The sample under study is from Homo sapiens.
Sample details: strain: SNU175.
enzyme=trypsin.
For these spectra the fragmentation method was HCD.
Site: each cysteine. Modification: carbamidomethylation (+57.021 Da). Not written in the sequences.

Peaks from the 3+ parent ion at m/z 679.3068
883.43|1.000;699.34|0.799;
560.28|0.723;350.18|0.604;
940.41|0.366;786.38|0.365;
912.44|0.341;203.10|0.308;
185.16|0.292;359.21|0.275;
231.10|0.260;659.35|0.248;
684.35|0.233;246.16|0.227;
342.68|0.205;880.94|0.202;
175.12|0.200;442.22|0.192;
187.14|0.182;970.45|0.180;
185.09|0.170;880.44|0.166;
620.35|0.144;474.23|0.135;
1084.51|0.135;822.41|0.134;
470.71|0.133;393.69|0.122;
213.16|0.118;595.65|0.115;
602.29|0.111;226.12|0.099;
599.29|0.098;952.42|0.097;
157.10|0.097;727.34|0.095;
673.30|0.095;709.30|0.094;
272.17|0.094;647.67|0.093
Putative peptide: TEM[+15.9949]DKSPFNSPSPQDSPR - confident
Modified residues: oxidation on M3 | Formula: C84H130N24O33S | Error: +1.6 ppm | Species: Homo sapiens | Precursor neutral mass: 2034.899 Da | Residues whose order the peaks leave open: T1-E2, M3-F8
Assigned peaks: y1+ = 175.12; y2+ = 272.17; y3+ = 359.21; y4+ = 474.23; y5+ = 602.29; y6+ = 699.34; y6++ = 350.18; y7+ = 786.38; y7++ = 393.69; y8+ = 883.43; y8++ = 442.22; y9+ = 970.45; y10+ = 1084.51; b2+ = 231.10; b13-NH3++ = 709.30; a2+ = 203.10; prec-H2O+++ = 673.30; SP-CO internal = 157.10; SP internal = 185.09; PQ internal = 226.12